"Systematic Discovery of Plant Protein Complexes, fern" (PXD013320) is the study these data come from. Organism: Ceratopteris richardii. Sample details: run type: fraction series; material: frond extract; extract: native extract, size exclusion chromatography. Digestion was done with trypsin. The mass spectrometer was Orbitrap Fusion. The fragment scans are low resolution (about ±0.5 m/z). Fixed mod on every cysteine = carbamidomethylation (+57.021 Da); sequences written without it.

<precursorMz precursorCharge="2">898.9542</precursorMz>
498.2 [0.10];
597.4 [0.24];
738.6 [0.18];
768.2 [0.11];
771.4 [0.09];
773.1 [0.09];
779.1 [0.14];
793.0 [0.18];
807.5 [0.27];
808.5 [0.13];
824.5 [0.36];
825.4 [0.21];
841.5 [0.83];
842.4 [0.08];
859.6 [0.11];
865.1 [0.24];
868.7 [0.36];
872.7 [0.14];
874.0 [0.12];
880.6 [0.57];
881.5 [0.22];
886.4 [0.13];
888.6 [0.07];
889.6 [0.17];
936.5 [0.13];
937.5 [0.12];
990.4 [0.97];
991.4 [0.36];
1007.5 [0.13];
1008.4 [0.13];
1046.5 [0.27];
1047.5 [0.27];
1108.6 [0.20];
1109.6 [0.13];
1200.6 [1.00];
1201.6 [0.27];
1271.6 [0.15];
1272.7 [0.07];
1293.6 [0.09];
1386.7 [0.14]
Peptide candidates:
#1 LVVVDAPLPGSSNEDER [90%]
Bonds covered: 5 of 16
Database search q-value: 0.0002
Source protein: Phospholipase D (KP509_08G072300, A0A8T2UDP2)
Species: Ceratopteris richardii
Precursor neutral mass: 1795.894 Da
Order not fixed by the main ion series: L1-V2, P7-L8, P9-R17
Matched peaks: 1200.6 -> y11, 990.4 -> y9, 991.4 -> y9 isotope, 807.5 -> b8, 1201.6 -> y11 isotope, 597.4 -> b6, 793.0 -> y15++, 1271.6 -> y12, 1386.7 -> y13, 808.5 -> b8 isotope, 1272.7 -> y12 isotope